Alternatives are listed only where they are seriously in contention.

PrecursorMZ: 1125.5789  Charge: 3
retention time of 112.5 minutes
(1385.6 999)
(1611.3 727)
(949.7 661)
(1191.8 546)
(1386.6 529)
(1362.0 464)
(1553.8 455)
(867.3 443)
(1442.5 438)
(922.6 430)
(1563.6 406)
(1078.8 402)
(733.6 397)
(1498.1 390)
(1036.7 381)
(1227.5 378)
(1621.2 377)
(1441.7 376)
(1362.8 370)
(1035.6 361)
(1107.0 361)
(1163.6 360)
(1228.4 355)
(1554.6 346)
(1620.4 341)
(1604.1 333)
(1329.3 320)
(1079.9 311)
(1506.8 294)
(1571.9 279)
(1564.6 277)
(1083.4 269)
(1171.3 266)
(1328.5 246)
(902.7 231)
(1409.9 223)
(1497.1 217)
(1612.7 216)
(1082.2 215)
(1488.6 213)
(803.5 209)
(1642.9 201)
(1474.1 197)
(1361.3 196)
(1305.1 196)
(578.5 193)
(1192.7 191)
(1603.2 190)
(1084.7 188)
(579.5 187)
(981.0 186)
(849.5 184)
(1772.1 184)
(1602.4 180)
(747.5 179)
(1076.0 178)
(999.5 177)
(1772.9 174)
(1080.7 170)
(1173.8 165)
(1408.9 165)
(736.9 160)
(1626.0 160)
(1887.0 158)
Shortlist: {"K[+8.0142]LNEINSDIQNMYAENQGLLETDK[+8.0142]TIIDK[+8.0142]": "medium", "K[+8.0142]INEINSDIQNMYAENQGLLETDK[+8.0142]TIIDK[+8.0142]": "very low"}
These differ only by I and L, which have the same mass.
Precursor neutral mass: 3373.715 Da
Identified fragments, assuming the first:
ion	m/z
y24++	1385.6
b28++	1611.3
y8	949.7
y10	1191.8
y12	1362.0
b27++ or b13-H2O	1553.8
y15++	867.3
b8	922.6
y27++	1563.6
y9	1078.8
y6	733.6
y21++	1227.5
y25++	1441.7
y12 M+1	1362.8
b9	1035.6
y19++	1107.0
b10	1163.6
y9 M+1	1079.9
b13	1571.9
y23++	1328.5
y16++	902.7
b26++	1497.1
b14	1642.9
a5 or y15+++	578.5
y10 M+1	1192.7
b15	1772.1
b15 M+1	1772.9
y10-H2O	1173.8
b12	1408.9

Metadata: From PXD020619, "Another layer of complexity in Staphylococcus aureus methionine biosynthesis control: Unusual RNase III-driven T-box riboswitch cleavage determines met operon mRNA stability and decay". The sample was taken from Staphylococcus aureus subsp. aureus str. Newman. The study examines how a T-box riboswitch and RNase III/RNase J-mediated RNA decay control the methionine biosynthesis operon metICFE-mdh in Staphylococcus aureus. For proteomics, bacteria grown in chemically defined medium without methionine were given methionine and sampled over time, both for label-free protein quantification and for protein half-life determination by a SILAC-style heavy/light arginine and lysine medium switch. Proteins were subjected to digestion with trypsin. The experiment used CID for fragmentation. Fragment tolerance: 0.5 m/z.